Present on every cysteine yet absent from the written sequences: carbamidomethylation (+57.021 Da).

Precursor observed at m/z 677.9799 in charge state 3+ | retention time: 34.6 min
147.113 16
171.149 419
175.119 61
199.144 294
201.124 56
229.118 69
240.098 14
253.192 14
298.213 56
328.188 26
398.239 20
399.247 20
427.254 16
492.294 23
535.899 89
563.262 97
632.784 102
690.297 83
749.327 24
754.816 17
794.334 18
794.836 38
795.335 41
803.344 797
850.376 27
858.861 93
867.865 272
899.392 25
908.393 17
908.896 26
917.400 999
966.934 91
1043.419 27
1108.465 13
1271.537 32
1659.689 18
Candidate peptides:
1) VVVEPEDREETADCVER, probability 0.99
Mods: only the fixed ones; Molecular formula: C82H134N24O34S; Matched intensity: 93%; Bond coverage: 12 of 16
Peak identities:
147.113 16 n/a
171.149 419 a2
175.119 61 y1
199.144 294 b2
201.124 56 VE-28 internal
229.118 69 VE internal
240.098 14 n/a
253.192 14 n/a
298.213 56 b3
328.188 26 VVE internal
398.239 20 n/a
399.247 20 n/a
427.254 16 b4
492.294 23 n/a
535.899 89 n/a
563.262 97 y4
632.784 102 y10^2
690.297 83 y11^2
749.327 24 y6
754.816 17 y12^2
794.334 18 y13-18^2
794.836 38 y13-17^2
795.335 41 y13-17^2 13C
803.344 797 y13^2
850.376 27 y7
858.861 93 y14-18^2
867.865 272 y14^2
899.392 25 n/a
908.393 17 y15-18^2
908.896 26 y15-18^2 13C
917.400 999 y15^2
966.934 91 y16^2
1043.419 27 n/a
1108.465 13 y9
1271.537 32 n/a
1659.689 18 n/a

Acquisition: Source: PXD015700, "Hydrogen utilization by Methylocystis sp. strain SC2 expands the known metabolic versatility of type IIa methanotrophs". The material is from Methylocystis hydrogenophila. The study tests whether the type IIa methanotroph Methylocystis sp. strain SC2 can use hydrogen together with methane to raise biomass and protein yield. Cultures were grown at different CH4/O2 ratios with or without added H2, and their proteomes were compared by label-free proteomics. Experimental condition: strain: SC2; material: cells. The digest was prepared with trypsin. MS/MS acquired on Q Exactive.